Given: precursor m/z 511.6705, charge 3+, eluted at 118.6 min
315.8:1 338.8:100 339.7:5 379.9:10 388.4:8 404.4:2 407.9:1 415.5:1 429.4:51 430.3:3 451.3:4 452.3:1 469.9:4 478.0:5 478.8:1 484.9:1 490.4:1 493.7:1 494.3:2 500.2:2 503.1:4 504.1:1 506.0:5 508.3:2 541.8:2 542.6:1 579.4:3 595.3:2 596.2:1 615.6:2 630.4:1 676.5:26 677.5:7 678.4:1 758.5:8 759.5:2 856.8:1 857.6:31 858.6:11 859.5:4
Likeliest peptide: [TMTpro]-IVLQVPAGK[TMTpro] 0.99
Calculated monoisotopic mass: 1531.9947 Da
Mass error: -3.3 ppm
Explained intensity: 84%
Protein: Intermembrane lipid transfer protein VPS13B (VPS13B, Q7Z7G8)
Position in protein: 3007-3015
Taxon: Homo sapiens
Measured neutral mass: 1531.990 Da
Order taken from the database: I1-Q4
Interpreted peaks:
m/z 451.3: y1
m/z 508.3: y2
m/z 579.4: y3
m/z 676.5: y4
m/z 338.8: y4²⁺
m/z 388.4: y5²⁺
m/z 758.5: b4
m/z 379.9: b4²⁺
m/z 857.6: b5
m/z 429.4: b5²⁺
m/z 478.0: b6²⁺
m/z 541.8: b8²⁺
m/z 452.3: y1 13C
m/z 677.5: y4 13C
m/z 759.5: b4 13C
m/z 858.6: b5 13C

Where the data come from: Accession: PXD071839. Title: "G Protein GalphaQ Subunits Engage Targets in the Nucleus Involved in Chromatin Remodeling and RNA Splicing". The sample is from Homo sapiens. Protease for the digest: trypsin. Acquired on Orbitrap Fusion with CID. Fragments were measured at unit resolution, so match them within 0.5 m/z.